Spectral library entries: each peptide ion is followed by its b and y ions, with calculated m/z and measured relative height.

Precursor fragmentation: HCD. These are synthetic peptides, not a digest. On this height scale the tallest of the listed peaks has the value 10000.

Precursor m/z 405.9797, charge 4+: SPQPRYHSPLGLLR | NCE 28
- 175.119 | 1000 "y1"
- 185.092 | 600 "b2"
- 201.147 | 200 "y3^2"
- 288.203 | 2200 "y2"
- 289.480 | 300 "b7^3"
- 318.491 | 400 "b8^3"
- 334.726 | 1899 "y6^2"
- 350.842 | 300 "b9^3"
- 378.242 | 300 "y7^2"
- 401.287 | 900 "y3"
- 433.717 | 3000 "b7^2"
- 436.923 | 300 "y11^3"
- 458.309 | 10000 "y4"
- 477.233 | 2900 "b8^2"
- 479.609 | 200 "y12^3"
- 511.960 | 2100 "y13^3"
- 525.759 | 600 "b9^2"
- 566.305 | 100 "b5"
- 571.393 | 1700 "y5"
- 610.812 | 500 "b11^2"
- 654.880 | 3000 "y11^2"
- 668.445 | 1700 "y6"
- 718.910 | 300 "y12^2"
- 729.368 | 200 "b6"
- 755.477 | 200 "y7"
- 866.427 | 300 "b7"
- 953.459 | 100 "b8"

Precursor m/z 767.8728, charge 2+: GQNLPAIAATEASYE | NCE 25
- 148.060 | 3899 "y1"
- 186.087 | 4099 "b2"
- 300.130 | 8999 "b3"
- 311.124 | 8101 "y2"
- 398.156 | 2200 "y3"
- 413.214 | 8799 "b4"
- 469.193 | 1801 "y4"
- 510.267 | 300 "b5"
- 581.304 | 2500 "b6"
- 598.235 | 1100 "y5"
- 694.388 | 10000 "b7"
- 699.283 | 3101 "y6"
- 765.425 | 4399 "b8"
- 770.320 | 2900 "y7"
- 836.462 | 2300 "b9"
- 841.357 | 4800 "y8"
- 937.510 | 800 "b10"
- 954.441 | 400 "y9"
- 1066.553 | 600 "b11"
- 1122.531 | 7700 "y11"
- 1137.590 | 1500 "b12"
- 1224.622 | 1700 "b13"

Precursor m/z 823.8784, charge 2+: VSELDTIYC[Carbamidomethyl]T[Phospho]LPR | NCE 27
- 187.108 | 1400 "b2"
- 272.172 | 4199 "y2"
- 316.150 | 2800 "b3"
- 385.256 | 1899 "y3"
- 429.234 | 1300 "b4"
- 445.186 | 800 "y6^2"
- 544.261 | 1100 "b5"
- 645.309 | 1300 "b6"
- 726.300 | 2000 "y5"
- 730.828 | 900 "y11^2"
- 758.393 | 1500 "b7"
- 889.364 | 10000 "y6"
- 1002.448 | 3101 "y7"
- 1103.495 | 3701 "y8"
- 1218.522 | 5898 "y9"
- 1331.607 | 1600 "y10"

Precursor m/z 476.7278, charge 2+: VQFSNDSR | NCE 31
- 175.119 | 500 "y1"
- 228.134 | 3000 "b2"
- 262.151 | 4199 "y2"
- 289.630 | 100 "y5^2"
- 377.178 | 300 "y3"
- 491.221 | 500 "y4"
- 578.253 | 2800 "y5"
- 725.321 | 10000 "y6"
- 853.380 | 800 "y7"